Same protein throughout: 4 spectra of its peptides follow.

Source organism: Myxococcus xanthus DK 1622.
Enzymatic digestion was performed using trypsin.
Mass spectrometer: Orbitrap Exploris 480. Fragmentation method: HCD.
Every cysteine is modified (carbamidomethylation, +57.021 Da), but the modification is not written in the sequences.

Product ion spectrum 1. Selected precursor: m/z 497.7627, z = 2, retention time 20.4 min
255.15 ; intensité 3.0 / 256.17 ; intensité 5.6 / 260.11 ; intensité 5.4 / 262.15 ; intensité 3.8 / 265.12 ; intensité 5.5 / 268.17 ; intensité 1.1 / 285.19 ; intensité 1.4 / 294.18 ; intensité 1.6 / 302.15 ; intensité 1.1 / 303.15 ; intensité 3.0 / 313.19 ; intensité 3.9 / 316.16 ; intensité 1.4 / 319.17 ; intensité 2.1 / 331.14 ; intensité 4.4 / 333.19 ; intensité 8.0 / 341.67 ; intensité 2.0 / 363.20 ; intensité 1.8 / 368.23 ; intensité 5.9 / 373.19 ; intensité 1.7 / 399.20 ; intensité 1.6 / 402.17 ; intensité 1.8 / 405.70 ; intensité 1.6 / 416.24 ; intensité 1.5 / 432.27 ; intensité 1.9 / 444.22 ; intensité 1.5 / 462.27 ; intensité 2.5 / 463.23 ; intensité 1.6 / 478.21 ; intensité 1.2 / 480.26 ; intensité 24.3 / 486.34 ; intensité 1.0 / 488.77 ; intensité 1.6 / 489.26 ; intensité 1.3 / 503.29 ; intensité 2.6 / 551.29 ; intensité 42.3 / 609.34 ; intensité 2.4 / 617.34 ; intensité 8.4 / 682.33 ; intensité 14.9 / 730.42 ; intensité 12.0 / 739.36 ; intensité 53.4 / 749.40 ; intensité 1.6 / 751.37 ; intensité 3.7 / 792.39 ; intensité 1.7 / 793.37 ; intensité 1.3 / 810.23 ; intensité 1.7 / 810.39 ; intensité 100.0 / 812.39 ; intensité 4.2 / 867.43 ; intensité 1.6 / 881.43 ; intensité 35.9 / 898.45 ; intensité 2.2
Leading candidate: LAAGMAFASR 99%
Peak identities:
m/z 256.17: b3
m/z 260.11: int. AGM
m/z 262.15: y2
m/z 285.19: a4
m/z 313.19: b4
m/z 316.16: y3-NH3
m/z 331.14: int. AAGM
m/z 333.19: y3
m/z 341.67: y6++
m/z 405.70: y8++
m/z 416.24: a5
m/z 444.22: b5
m/z 463.23: y4-NH3
m/z 480.26: y4
m/z 551.29: y5
m/z 682.33: y6
m/z 739.36: y7
m/z 792.39: y8-H2O
m/z 793.37: y8-NH3
m/z 810.39: y8
m/z 881.43: y9

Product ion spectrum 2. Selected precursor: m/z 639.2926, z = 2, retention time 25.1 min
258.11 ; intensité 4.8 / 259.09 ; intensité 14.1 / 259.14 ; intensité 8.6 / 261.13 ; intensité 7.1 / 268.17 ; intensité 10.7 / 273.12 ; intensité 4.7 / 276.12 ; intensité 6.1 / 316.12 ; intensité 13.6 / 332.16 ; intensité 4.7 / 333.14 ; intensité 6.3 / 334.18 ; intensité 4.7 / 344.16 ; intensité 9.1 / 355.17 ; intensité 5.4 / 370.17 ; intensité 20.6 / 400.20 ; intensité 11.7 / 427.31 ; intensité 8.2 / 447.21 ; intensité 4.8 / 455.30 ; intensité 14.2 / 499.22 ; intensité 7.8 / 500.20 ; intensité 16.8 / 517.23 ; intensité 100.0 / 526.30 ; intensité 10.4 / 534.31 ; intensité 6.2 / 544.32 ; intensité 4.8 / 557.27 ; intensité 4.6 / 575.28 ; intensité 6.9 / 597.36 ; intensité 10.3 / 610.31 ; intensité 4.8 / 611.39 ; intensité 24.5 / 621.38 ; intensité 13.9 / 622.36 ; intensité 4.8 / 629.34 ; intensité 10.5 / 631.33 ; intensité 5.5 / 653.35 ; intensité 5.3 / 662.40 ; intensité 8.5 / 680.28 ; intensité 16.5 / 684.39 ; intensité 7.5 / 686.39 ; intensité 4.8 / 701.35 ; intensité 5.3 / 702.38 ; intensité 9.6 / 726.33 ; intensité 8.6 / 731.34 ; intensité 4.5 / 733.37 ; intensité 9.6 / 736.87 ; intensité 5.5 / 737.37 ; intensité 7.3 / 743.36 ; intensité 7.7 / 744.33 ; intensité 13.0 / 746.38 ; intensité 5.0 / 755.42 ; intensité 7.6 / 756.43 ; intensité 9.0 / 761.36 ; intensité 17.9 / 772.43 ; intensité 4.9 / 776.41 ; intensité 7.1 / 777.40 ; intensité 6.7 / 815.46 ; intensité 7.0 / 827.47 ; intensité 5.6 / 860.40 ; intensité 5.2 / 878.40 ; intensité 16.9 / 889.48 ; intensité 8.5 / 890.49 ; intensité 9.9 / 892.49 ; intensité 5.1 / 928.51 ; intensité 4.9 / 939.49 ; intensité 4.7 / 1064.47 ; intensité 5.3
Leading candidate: VNWPTYPSGQE 99%
Peak identities:
m/z 258.11: y2-H2O
m/z 259.09: y2-NH3
m/z 276.12: y2
m/z 316.12: y3-NH3
m/z 333.14: y3
m/z 370.17: int. PSGQ
m/z 400.20: b3
m/z 499.22: y5-H2O
m/z 500.20: y5-NH3
m/z 517.23: y5
m/z 680.28: y6
m/z 733.37: a6
m/z 743.36: b6-H2O
m/z 744.33: b6-NH3
m/z 761.36: b6
m/z 878.40: y8
m/z 1064.47: y9

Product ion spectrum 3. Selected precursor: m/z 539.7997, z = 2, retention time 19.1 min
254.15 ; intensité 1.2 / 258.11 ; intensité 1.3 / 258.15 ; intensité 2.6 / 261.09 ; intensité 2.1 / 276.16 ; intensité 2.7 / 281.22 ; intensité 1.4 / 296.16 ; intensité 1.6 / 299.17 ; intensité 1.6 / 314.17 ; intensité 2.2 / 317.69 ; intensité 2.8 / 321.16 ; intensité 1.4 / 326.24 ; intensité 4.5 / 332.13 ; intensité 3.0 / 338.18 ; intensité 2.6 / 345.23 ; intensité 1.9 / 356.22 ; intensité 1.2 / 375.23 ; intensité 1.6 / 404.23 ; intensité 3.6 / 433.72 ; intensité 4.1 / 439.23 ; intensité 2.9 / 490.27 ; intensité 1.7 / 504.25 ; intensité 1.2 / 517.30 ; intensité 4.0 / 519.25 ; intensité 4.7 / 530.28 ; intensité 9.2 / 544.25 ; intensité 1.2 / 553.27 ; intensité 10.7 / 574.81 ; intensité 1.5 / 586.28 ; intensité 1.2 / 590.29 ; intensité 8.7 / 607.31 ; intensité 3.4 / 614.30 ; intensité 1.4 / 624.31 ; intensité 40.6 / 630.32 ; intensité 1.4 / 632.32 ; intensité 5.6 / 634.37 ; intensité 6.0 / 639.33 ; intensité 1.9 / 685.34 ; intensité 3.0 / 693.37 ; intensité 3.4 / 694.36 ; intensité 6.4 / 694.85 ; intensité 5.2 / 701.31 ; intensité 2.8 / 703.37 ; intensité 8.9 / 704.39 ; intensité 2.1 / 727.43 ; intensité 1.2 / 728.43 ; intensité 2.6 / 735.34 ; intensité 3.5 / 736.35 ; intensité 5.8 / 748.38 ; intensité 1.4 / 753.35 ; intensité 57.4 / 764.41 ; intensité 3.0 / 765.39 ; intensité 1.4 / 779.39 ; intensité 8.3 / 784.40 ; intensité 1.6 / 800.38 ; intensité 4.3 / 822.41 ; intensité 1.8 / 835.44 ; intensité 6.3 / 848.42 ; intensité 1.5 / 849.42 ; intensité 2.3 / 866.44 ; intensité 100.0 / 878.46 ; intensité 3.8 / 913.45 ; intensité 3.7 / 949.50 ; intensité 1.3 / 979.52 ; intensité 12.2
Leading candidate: VLLEANTYR 99%
Peak identities:
m/z 296.16: int. LEA-H2O
m/z 314.17: int. LEA
m/z 321.16: y2-NH3
m/z 326.24: b3
m/z 338.18: y2
m/z 356.22: int. LLE
m/z 433.72: y7++
m/z 439.23: y3
m/z 490.27: y8++
m/z 553.27: y4
m/z 624.31: y5
m/z 735.34: y6-H2O
m/z 753.35: y6
m/z 848.42: y7-H2O
m/z 866.44: y7
m/z 979.52: y8

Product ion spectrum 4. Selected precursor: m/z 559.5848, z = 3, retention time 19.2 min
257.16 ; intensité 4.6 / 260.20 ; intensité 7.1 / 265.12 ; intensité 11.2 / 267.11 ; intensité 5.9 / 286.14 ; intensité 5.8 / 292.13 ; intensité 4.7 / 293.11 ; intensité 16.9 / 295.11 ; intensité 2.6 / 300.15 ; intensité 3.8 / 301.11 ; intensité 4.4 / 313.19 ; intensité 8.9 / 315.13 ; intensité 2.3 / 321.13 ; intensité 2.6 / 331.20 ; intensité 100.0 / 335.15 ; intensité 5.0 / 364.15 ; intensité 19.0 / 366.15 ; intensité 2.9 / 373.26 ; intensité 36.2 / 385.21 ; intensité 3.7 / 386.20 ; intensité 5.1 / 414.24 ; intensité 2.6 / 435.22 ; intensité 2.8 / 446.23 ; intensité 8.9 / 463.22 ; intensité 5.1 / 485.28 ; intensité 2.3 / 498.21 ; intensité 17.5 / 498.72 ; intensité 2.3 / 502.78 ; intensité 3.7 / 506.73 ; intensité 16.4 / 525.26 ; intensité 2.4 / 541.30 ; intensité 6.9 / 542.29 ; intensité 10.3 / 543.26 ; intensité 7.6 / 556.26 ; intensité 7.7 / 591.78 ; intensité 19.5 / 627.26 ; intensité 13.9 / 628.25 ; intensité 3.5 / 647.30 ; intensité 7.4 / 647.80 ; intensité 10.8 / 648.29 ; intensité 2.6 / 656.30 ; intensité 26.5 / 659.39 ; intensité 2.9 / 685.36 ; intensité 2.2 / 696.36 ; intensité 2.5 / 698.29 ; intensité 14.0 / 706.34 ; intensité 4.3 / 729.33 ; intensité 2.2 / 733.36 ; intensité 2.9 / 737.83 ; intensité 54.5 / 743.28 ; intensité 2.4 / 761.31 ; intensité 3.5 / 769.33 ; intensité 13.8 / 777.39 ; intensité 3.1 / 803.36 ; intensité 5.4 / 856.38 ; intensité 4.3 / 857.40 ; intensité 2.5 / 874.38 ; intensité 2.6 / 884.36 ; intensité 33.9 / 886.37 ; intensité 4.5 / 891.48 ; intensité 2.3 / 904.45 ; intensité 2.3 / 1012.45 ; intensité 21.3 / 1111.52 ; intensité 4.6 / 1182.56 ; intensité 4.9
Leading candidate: AMYEAVKDAAEYCR 99%
Peak identities:
m/z 265.12: int. YE-CO
m/z 267.11: int. MY-CO
m/z 293.11: int. YE
m/z 295.11: int. MY
m/z 300.15: int. EAV
m/z 335.15: y2
m/z 364.15: int. YEA
m/z 366.15: b3
m/z 386.20: int. KDAA
m/z 414.24: int. AVKD
m/z 463.22: int. YEAV
m/z 498.21: y3
m/z 506.73: y8++
m/z 556.26: y9++
m/z 591.78: y10++
m/z 627.26: y4
m/z 647.30: y11-H2O++
m/z 647.80: y11-H2O++ 13C
m/z 656.30: y11++
m/z 698.29: y5
m/z 729.33: y12-NH3++
m/z 737.83: y12++
m/z 769.33: y6
m/z 803.36: y13++
m/z 884.36: y7
m/z 1012.45: y8
m/z 1111.52: y9
m/z 1182.56: y10

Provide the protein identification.
Pyruvate dehydrogenase E1 component subunit alpha (pdhA, Q1D8Y8).

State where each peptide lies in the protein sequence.
LAAGMAFASR (140-149), AMYEAVKDAAEYCR (230-243), VLLEANTYR (249-257), VNWPTYPSGQE (355-365).

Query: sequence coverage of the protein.
Coverage: 44 of 389 residues, 11%.